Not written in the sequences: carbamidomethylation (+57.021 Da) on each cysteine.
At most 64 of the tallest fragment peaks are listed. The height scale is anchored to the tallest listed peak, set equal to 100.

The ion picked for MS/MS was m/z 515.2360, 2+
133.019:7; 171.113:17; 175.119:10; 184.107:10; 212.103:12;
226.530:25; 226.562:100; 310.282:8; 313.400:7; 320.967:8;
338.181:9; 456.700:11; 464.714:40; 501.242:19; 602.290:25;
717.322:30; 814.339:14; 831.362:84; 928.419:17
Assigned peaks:
m/z 175.119: y(1)
m/z 338.181: y(2)
m/z 501.242: y(3)
m/z 602.290: y(4)
m/z 717.322: y(5)
m/z 831.362: y(6)
m/z 928.419: y(7)
m/z 464.714: y(7)(2+)
m/z 814.339: y(6)-NH3
m/z 171.113: a(2)
m/z 184.107: internal PN-CO
m/z 212.103: internal PN
Putative peptide: TPNDTYYR - confident, 99%
Formula: C45H64N12O16
Precursor error: +1.1 ppm
Backbone bonds with an ion: 7 of 7
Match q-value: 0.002
Species: Fervidobacterium islandicum
Neutral mass: 1028.457 Da
Termini: one end was not made by the enzyme
Order not shown by the fragments: none

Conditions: Sample source (organism): Fervidobacterium islandicum. Protein digestion was performed with trypsin. The instrument in this experiment was Orbitrap Exploris 480.